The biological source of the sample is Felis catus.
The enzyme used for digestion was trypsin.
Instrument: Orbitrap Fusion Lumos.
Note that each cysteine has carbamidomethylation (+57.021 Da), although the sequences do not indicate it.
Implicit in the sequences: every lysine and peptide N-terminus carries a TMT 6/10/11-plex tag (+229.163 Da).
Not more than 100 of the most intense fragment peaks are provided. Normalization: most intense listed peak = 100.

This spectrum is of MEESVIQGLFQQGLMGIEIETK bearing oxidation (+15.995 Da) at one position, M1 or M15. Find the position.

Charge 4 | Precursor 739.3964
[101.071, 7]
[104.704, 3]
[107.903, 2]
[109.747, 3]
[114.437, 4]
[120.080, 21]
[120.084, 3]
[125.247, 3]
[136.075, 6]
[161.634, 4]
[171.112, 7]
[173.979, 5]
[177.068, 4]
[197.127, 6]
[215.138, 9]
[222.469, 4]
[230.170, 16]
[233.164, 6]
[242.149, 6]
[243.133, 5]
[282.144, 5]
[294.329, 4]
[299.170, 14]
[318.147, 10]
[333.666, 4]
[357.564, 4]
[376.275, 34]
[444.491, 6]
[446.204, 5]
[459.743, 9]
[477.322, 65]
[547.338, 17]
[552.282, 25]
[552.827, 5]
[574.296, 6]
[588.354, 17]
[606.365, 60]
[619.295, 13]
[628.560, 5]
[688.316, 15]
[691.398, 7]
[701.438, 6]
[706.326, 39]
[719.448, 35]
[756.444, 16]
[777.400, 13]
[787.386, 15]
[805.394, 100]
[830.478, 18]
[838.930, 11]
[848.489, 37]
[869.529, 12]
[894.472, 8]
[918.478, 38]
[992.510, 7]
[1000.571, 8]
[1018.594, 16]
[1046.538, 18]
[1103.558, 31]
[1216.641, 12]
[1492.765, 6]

The ions b4 at 706.326, b5 at 805.394 and b6 at 918.478 fit M15 and not M1. The site is M15: MEESVIQGLFQQGLM(+15.99)GIEIETK.

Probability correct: 99%
Peak annotations: imm. Q 101.071; imm. F 120.080; int GL 171.112; int IE-CO 215.138; whole tag 230.170; int IQ 242.149; int IE 243.133; int IQG 299.170; int GLM(+15.99) 318.147; y1 376.275; int QGLM(+15.99) 446.204; y2 477.322; y3-H2O 588.354; y3 606.365; b3 619.295; b4-H2O 688.316; y4-H2O 701.438; b4 706.326; y4 719.448; a5 777.400; b5-H2O 787.386; b5 805.394; y5-H2O 830.478; y5 848.489; b6 918.478; y7 1018.594; b7 1046.538; b8 1103.558; b9 1216.641
Probable second peptide in the scan: VELNALMTDETISNVPILILGNK [z=4] - y3 547.338; b5 756.444; b6 869.529; b7 1000.571